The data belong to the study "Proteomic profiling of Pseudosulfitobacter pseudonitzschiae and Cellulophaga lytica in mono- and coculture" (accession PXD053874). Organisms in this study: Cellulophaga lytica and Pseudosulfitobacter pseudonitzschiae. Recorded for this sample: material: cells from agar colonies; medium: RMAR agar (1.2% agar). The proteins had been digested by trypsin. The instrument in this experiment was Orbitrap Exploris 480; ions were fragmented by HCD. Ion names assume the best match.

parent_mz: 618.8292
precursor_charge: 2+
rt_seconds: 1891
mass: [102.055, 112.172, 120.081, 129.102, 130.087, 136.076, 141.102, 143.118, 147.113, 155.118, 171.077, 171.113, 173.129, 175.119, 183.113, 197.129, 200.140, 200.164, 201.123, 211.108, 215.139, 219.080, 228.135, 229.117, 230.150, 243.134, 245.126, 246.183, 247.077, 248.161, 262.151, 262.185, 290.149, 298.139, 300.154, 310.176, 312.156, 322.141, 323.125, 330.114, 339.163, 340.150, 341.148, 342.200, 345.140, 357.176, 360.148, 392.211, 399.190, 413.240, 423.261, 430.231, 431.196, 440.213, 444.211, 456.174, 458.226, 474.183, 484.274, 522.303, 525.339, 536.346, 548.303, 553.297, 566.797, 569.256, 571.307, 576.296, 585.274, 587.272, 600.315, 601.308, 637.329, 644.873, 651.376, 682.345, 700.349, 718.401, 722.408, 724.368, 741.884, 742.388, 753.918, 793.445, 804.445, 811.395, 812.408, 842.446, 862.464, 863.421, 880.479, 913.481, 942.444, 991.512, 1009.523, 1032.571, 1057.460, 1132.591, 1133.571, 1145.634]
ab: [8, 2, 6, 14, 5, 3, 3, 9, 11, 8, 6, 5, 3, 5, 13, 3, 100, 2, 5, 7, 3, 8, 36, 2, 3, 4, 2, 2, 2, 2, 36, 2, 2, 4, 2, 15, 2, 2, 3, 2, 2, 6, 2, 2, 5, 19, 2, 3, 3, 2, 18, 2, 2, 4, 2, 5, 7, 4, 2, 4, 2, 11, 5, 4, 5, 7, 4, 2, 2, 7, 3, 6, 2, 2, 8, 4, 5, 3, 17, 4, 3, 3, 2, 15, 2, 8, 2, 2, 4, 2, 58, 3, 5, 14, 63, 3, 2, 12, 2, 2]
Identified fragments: immonium E = 102.055 | y(1)-H2O = 129.102 | y(1)-NH3 = 130.087 | immonium Y = 136.076 | y(1) = 147.113 | a(2) = 200.140 | DI-CO internal = 201.123 | b(2)-NH3 = 211.108 | LE-CO internal = 215.139 | b(2) = 228.135 | DI internal = 229.117 | LE internal = 243.134 | ADI internal = 300.154 | y(2) = 310.176 | b(3)-H2O = 339.163 | b(3)-NH3 = 340.150 | DIL internal = 342.200 | SAAD internal = 345.140 | b(3) = 357.176 | ADIL internal = 413.240 | y(3) = 423.261 | b(4) = 444.211 | y(4) = 536.346 | y(10)-NH3 2+ = 553.297 | b(6)-NH3 = 569.256 | y(5) = 651.376 | y(6) = 722.408 | y(7) = 793.445 | y(8)-H2O = 862.464 | y(8) = 880.479 | y(9)-H2O = 991.512 | y(9) = 1009.523
Peptide: NLESAADILYK
Posterior probability: 99%
Theoretical neutral mass: 1235.6398 Da
Precursor mass error: +3.3 ppm
Explained intensity: 62%
From protein: histidine kinase (Celly_3142, F0RE04)
Taxon: Cellulophaga lytica
Order taken from the database: N1-L2